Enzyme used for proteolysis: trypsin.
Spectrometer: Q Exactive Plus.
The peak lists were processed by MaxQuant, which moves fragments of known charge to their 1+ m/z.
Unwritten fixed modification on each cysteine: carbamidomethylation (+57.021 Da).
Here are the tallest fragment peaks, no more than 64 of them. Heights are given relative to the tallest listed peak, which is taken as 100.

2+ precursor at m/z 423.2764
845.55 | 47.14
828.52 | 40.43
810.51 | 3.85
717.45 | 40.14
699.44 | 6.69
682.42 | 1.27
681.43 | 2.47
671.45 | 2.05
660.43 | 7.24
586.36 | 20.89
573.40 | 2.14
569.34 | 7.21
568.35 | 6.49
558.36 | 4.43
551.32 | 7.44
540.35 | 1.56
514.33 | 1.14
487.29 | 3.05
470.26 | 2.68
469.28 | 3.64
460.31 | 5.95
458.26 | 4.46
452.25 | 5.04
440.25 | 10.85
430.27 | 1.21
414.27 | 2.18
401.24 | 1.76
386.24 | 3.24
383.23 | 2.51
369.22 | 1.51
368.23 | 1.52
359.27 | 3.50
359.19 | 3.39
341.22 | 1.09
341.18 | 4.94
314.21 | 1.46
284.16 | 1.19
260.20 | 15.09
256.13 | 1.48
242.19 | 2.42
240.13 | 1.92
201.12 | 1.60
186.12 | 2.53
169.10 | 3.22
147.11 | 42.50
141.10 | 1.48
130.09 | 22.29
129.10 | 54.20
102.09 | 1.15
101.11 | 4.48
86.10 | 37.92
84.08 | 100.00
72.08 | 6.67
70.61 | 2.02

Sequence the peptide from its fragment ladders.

Precursor m/z 423.2764, charge 2+, neutral mass 844.538 Da.

Take water plus a proton (19.018) as the start and read the y series from the C-terminus:
y1 147.11: +128.09 = K
y2 260.20: +113.09 = L/I
y3 359.27: +99.07 = V
y4 460.31: +101.04 = T
y5 573.40: +113.09 = L/I
y6 660.43: +87.03 = S
y7 717.45: +57.02 = G
How far from the last y ion to MH+? 128.10 = K

b series (read from the N-terminus; start 1.007, a proton):
b2 186.12: +185.11 = perhaps G + K (order unknown)
b4 386.24: +200.12 = perhaps L/I + S, or T + V (order unknown)
b5 487.29: +101.05 = T
b6 586.36: +99.07 = V
b7 699.44: +113.08 = L/I
Step from the final b ion to the whole peptide (MH+ - H2O): 128.09 = K

This spectrum was matched to KGSITVIK, which has a computed mass of 844.538 Da. The mass differences alone cannot distinguish L from I.

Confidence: confident, 99%
Annotation: 147.11 (y1), 260.20 (y2), 359.27 (y3), 460.31 (y4), 573.40 (y5), 660.43 (y6), 717.45 (y7), 186.12 (b2), 386.24 (b4), 487.29 (b5), 586.36 (b6), 699.44 (b7), 129.10 (y1-H2O), 130.09 (y1-NH3), 242.19 (y2-H2O), 169.10 (b2-NH3), 256.13 (b3-NH3), 368.23 (b4-H2O), 369.22 (b4-NH3), 469.28 (b5-H2O), 470.26 (b5-NH3), 568.35 (b6-H2O), 569.34 (b6-NH3), 681.43 (b7-H2O), 341.22 (b7-H2O^2+), 101.11 (a1), 558.36 (a6), 671.45 (a7), 414.27 (precursor-H2O^2+), 845.55 (precursor), 201.12 (internal SI), 314.21 (internal ITV), 359.19 (internal GSIT), 401.24 (internal SITV), 72.08 (imm. V), 84.08 (imm. K-NH3), 86.10 (imm. L/I)